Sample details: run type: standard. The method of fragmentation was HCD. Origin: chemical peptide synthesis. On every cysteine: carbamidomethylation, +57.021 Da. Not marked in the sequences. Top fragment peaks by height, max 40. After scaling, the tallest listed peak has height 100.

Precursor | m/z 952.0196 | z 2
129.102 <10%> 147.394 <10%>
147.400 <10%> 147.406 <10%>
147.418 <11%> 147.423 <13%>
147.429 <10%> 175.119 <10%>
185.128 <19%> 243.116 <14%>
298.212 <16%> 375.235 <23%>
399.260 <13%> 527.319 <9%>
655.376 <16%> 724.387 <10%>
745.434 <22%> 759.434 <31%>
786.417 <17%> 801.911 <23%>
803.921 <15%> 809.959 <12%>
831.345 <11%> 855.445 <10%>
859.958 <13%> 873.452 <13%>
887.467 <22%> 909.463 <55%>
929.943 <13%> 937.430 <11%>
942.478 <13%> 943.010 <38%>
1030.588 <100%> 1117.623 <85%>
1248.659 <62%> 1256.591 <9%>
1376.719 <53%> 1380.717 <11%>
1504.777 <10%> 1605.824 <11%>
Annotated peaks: 175.119 is y1 | 375.235 is y3 | 1030.588 is y10 | 1117.623 is y11 | 1248.659 is y12 | 1376.719 is y13 | 1504.777 is y14 | 1605.824 is y15 | 859.958 is y16++ | 185.128 is b2 | 298.212 is b3 | 399.260 is b4 | 527.319 is b5 | 655.376 is b6 | 786.417 is b7 | 873.452 is b8 | 855.445 is b8-H2O | 943.010 is parent-H2O++
Potential peptides:
* AILTQQMSPSSLSALLSR: 99%
Mods: none
Monoisotopic mass: 1902.0244 Da
Error: +0.1 ppm
Order taken from the database: A1-I2, P9-L15, L16-S17